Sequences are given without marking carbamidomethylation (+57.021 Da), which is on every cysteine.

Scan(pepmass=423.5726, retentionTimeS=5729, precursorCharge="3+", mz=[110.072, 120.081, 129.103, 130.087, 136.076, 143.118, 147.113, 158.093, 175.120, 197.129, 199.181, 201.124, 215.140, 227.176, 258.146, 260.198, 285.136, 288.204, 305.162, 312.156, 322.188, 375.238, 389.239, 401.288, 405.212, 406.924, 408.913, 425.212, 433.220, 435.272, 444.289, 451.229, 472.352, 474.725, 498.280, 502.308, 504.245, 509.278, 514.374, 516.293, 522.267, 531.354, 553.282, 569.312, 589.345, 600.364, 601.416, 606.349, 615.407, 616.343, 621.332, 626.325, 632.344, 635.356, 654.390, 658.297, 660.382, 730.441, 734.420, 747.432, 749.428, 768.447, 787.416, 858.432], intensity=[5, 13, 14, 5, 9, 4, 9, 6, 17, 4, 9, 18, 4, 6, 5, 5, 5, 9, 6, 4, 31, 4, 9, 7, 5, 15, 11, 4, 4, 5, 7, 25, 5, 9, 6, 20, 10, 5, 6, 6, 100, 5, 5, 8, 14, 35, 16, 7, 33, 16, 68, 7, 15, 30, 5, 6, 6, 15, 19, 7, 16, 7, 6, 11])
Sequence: KVFASTLAEFR (almost certain, 99%)
Modified residues: none | Explained intensity: 33% | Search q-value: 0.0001 | From protein: Ankyrin repeat containing protein / TPR domain-containing protein (BN1205_038240, B9Q0K8) | Position in protein: 102-112 | Observed mass: 1267.696 Da
Peak assignments: immonium F (120.081); y1-NH3 (158.093); y1 (175.120); y2-NH3 (305.162); y2 (322.188); b3 (375.238); int(VFAS) (405.212); y3-H2O (433.220); y3 (451.229); y4 (522.267); b6-H2O (616.343); y5 (635.356); b7 (747.432)

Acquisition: Organisms in this study: Homo sapiens and Toxoplasma gondii RH. The study tests whether the transcription factors AP2XII-1 and AP2XI-2 repress merozoite genes in Toxoplasma tachyzoites. Human fibroblasts were infected with an RH strain in which both factors carry auxin-inducible degrons. The cells were treated with indole-3-acetic acid for 24, 32 or 48 h or mock-treated, and whole-proteome changes were measured in three biological replicates per condition. Experimental condition: strain: RH AP2XII-1 mAID / AP2XI-2 mAID; material: infected human foreskin fibroblast cells; genotype: AP2XII-1 and AP2XI-2 conditional double knockdown (auxin-inducible degron); treatment: indole-3-acetic acid (AP2 depletion); time: 48 h; medium: DMEM with 10% fetal bovine serum. The proteins had been digested by trypsin. Data were collected on Q Exactive HF.